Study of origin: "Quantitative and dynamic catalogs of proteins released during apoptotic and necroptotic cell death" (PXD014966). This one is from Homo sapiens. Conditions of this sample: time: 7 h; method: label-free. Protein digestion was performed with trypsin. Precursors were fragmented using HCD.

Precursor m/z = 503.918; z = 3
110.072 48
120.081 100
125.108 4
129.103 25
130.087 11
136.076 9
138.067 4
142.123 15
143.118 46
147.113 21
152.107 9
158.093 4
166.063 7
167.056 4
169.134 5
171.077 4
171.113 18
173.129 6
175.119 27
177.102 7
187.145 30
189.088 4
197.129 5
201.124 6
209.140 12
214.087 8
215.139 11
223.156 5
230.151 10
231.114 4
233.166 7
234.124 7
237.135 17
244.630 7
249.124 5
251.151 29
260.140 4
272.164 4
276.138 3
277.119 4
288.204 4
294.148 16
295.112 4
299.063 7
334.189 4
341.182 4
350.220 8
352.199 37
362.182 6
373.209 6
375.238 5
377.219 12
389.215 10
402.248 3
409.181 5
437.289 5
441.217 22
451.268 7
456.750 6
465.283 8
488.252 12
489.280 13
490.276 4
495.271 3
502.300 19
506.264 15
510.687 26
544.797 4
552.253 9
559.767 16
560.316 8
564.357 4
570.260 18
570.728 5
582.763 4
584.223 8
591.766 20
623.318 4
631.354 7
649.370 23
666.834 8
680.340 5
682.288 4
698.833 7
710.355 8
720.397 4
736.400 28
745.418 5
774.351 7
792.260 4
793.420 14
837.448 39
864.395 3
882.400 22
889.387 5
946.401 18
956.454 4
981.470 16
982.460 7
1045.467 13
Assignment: LTLHVGDGFEFM[+15.9949]K, probability 99%
Elemental formula: C69H104N16O20S | Bonds covered: 11 of 12 | Protein's organism: Homo sapiens | Order taken from the database: G6-D7
Fragment ions: 147.11 -> y1, 294.15 -> y2, 441.22 -> y3, 570.26 -> y4, 774.35 -> y6, 946.40 -> y8, 1045.47 -> y9, 591.77 -> y10²⁺, 698.83 -> y12²⁺, 215.14 -> b2, 465.28 -> b4, 736.40 -> b7, 793.42 -> b8, 129.10 -> y1-H2O, 130.09 -> y1-NH3, 230.15 -> y2-CH4SO, 276.14 -> y2-H2O, 277.12 -> y2-NH3, 377.22 -> y3-CH4SO, 552.25 -> y4-H2O, 710.36 -> y6-CH4SO, 882.40 -> y8-CH4SO, 981.47 -> y9-CH4SO, 559.77 -> y10-CH4SO²⁺, 582.76 -> y10-H2O²⁺, 666.83 -> y12-CH4SO²⁺, 197.13 -> b2-H2O, 187.15 -> a2, 437.29 -> a4, 334.19 -> TLH-H2O internal, 350.22 -> LHV internal, 352.20 -> TLH internal, 409.18 -> HVGD internal, 451.27 -> TLHV internal, 110.07 -> imm. H, 120.08 -> imm. F
Probably mixed in: GITSFLVDR (2+, m/z 504.28): 171.11 -> b2, 175.12 -> y1, 389.22 -> y3, 502.30 -> y4, 506.26 -> b5, 649.37 -> y5, 837.45 -> y7